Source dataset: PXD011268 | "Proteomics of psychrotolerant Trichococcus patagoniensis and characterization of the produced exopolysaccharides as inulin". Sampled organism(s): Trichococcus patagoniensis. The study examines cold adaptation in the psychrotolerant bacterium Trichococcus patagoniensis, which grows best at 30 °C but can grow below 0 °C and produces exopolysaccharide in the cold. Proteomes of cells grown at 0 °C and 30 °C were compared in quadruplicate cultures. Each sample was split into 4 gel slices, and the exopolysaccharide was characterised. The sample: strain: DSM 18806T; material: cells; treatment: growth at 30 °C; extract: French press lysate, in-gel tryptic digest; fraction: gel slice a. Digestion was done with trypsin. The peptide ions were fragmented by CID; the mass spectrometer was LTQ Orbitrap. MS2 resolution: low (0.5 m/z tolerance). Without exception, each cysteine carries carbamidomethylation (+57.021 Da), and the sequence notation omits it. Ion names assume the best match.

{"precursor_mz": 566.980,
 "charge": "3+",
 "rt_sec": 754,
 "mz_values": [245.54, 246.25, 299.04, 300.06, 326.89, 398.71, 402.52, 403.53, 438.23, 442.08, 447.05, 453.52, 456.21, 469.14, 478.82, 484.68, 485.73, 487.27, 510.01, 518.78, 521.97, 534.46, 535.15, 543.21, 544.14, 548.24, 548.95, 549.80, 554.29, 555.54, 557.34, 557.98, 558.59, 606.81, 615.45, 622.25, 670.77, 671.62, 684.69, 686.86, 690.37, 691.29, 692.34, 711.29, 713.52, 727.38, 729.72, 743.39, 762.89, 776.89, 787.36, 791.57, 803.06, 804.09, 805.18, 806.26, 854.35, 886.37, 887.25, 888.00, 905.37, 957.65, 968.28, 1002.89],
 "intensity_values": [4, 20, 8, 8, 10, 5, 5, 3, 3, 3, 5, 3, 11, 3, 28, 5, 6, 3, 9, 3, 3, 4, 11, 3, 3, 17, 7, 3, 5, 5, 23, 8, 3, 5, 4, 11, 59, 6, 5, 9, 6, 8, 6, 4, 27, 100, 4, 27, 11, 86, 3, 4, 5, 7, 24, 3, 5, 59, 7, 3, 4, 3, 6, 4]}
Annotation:
y2	246.25
y4	487.27
y9++	478.82
y12++	622.25
y13++	686.86
y15+++	548.24
b4	456.21
b9++	485.73
b12++	606.81
b13++	670.77
b14++	727.38
b15++	776.89
b4-H2O	438.23
b7 or y14++	743.39
Top hit: GRIEGTEARGNAQIVK
Match probability: 99%
Intensity explained: 51%
Bond coverage: 9 of 15
Source protein: Elongation factor G (fusA, A0A2T5IP98)
Position in protein: 628-643
Order taken from the database: R2-I3, G5-E7, A8-R9, G10-A12